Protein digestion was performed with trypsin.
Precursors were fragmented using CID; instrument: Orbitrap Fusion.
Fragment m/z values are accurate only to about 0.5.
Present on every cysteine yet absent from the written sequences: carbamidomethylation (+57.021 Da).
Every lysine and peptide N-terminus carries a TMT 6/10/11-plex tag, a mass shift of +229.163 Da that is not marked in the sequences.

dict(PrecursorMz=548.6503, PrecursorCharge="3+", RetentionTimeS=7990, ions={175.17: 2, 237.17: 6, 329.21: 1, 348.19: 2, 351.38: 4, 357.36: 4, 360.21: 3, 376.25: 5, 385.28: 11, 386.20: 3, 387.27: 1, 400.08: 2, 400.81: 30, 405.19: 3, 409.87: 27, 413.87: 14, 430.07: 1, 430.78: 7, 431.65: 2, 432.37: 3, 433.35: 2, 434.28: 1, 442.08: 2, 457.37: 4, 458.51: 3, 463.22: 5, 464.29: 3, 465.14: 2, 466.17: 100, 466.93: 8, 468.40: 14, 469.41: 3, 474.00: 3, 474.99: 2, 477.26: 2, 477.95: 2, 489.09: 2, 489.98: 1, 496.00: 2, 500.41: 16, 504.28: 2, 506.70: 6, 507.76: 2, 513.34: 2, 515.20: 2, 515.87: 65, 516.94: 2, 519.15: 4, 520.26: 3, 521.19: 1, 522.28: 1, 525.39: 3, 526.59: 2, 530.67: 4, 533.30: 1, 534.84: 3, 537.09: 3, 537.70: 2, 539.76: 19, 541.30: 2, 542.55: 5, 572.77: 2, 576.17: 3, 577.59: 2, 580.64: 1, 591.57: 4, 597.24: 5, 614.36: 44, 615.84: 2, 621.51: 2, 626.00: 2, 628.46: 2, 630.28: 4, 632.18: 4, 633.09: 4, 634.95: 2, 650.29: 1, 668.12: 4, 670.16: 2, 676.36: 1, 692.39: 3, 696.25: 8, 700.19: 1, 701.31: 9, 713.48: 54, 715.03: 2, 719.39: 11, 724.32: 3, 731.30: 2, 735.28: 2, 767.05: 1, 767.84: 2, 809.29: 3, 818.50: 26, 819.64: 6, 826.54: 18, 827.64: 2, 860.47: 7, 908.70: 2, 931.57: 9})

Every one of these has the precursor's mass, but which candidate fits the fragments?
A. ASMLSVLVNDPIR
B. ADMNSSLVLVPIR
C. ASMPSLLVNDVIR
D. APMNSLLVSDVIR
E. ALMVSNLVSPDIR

ASMLSVLVNDPIR, choice A. Compare the matched b and y ions: 16 for A, 7 for B, 7 for C, 4 for D and 7 for E.

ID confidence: 0.99
Peak identities:
b7^2+ 466.17
b8^2+ 515.87
y6 713.48
y5 614.36
b6-H2O^2+ 400.81
b6^2+ 409.87
b6 818.50
y7 826.54
y4 500.41
y7^2+ 413.87
b5 719.39
y3 385.28
b7 931.57
b6 M+1 819.64
y6^2+ 357.36
y3 M+1 386.20
y7 M+1 827.64